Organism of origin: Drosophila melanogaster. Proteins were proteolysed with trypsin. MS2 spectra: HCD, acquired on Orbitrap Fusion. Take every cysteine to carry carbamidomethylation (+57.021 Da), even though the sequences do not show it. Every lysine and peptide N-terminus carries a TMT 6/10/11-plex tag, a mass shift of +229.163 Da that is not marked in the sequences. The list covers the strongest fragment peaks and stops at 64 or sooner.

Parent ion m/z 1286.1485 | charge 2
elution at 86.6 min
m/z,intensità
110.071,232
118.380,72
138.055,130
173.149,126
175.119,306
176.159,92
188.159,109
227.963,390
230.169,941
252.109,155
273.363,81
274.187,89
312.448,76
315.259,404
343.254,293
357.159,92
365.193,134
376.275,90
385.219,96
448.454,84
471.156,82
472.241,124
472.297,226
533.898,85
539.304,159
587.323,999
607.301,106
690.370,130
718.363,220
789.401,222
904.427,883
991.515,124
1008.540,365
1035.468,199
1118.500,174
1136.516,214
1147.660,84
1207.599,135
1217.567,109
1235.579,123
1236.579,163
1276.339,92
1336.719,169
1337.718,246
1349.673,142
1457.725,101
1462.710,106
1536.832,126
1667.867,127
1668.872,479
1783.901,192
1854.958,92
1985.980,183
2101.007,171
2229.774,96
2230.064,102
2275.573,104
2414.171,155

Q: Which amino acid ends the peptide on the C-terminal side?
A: Arginine (R)

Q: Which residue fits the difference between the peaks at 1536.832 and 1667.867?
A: Taking the difference yields 131.035, in agreement with methionine (M), residue mass 131.040.

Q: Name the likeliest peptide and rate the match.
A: IEDMADMTVLNTPCVLHNLR - almost certain, 99%

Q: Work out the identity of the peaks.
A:
imm. H	110.071
y1+	175.119
tag ion	230.169
int HN	252.109
a1+	315.259
b1+	343.254
int PCV	357.159
int LHN	365.193
y3-NH3+	385.219
b2+	472.297
y4+	539.304
b3+	587.323
int PCVLH	607.301
a4+	690.370
b4+	718.363
b5+	789.401
b6+	904.427
y8-NH3+	991.515
y8+	1008.540
b7+	1035.468
b8-H2O+	1118.500
b8+	1136.516
b9-H2O+	1217.567
b9+	1235.579
b9+ 13C	1236.579
y11+	1336.719
y11+ 13C	1337.718
b11+	1462.710
y13+	1536.832
y14+	1667.867

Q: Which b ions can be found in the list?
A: b1, b2, b3, b4, b5, b6, b7, b8, b9 and b11.

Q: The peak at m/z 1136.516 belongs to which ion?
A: The peak at m/z 1136.516 belongs to b8+, i.e. the first 8 residues (IEDMADMT), charge 1+.

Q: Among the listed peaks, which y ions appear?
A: y1, y4, y8, y11, y13 and y14.

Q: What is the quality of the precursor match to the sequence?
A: Computed m/z 1286.1502, giving -1.3 ppm error.